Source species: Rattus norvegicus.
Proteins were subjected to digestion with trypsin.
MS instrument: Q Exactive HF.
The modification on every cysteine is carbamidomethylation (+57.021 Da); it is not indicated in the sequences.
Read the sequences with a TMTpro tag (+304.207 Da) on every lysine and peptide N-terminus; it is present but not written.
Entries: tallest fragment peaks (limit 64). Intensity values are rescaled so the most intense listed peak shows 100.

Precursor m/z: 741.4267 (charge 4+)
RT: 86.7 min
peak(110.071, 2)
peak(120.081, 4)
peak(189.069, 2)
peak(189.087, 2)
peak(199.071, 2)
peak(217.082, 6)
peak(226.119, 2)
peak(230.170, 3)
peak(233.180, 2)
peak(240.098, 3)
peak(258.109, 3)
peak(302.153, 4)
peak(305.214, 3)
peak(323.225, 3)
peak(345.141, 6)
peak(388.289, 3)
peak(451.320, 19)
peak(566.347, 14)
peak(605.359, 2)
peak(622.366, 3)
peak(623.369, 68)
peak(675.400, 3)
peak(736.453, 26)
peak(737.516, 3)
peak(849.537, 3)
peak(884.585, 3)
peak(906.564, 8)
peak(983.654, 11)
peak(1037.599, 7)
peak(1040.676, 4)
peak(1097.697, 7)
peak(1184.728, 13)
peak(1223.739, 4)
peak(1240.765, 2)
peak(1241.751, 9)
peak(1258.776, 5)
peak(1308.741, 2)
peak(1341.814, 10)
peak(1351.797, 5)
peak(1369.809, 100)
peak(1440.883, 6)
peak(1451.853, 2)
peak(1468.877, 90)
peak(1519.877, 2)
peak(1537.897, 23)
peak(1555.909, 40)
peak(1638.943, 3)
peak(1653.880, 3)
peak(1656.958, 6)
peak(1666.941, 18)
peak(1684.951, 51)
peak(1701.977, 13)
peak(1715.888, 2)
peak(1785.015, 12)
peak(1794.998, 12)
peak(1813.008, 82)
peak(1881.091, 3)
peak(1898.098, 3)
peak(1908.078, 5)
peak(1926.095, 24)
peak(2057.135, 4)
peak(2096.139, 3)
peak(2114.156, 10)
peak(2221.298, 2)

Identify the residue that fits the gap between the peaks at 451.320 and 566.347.
The difference is 115.027, which corresponds to aspartate (D), residue mass 115.027.

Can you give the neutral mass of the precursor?
The expression (m/z − 1.00728) × 4 evaluates to 2961.678 Da.

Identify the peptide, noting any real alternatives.
KFVGGSGQVSEQIMGLLGDK
Estimated confidence: 99%

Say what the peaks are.
451.320 y1 +K, 566.347 y2 +D, 623.369 y3 +G, 736.453 y4 +L, 849.537 y5 +L, 906.564 y6 +G, 1037.599 y7 +M, 737.516 b1 +K, 884.585 b2 +F, 983.654 b3 +V, 1040.676 b4 +G, 1097.697 b5 +G, 1184.728 b6 +S, 1241.751 b7 +G, 1369.809 b8 +Q, 1468.877 b9 +V, 1555.909 b10 +S, 1684.951 b11 +E, 1813.008 b12 +Q, 1926.095 b13 +I, 2057.135 b14 +M, 2114.156 b15 +G, 605.359 y3-H2O, 1223.739 b7-H2O, 1351.797 b8-H2O, 1451.853 b9-NH3, 1537.897 b10-H2O, 1666.941 b11-H2O, 1794.998 b12-H2O, 1908.078 b13-H2O, 2096.139 b15-H2O, 1341.814 a8, 1440.883 a9, 1656.958 a11, 1785.015 a12, 1898.098 a13, 189.069 internal MG, 189.087 internal SE-CO, 199.071 internal SE-H2O, 217.082 internal SE, 240.098 internal EQ-H2O, 258.109 internal EQ, 302.153 internal IMG, 345.141 internal SEQ, 120.081 immonium F, 305.214 cleaved tag

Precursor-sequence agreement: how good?
The calculated m/z comes out at 741.4268, for an error of -0.1 ppm.

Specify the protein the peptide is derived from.
Amine oxidase [flavin-containing] A (Maoa, P21396), residues 218 to 237.

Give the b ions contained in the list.
b1, b2, b3, b4, b5, b6, b7, b8, b9, b10, b11, b12, b13, b14 and b15.

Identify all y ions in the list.
y1, y2, y3, y4, y5, y6 and y7.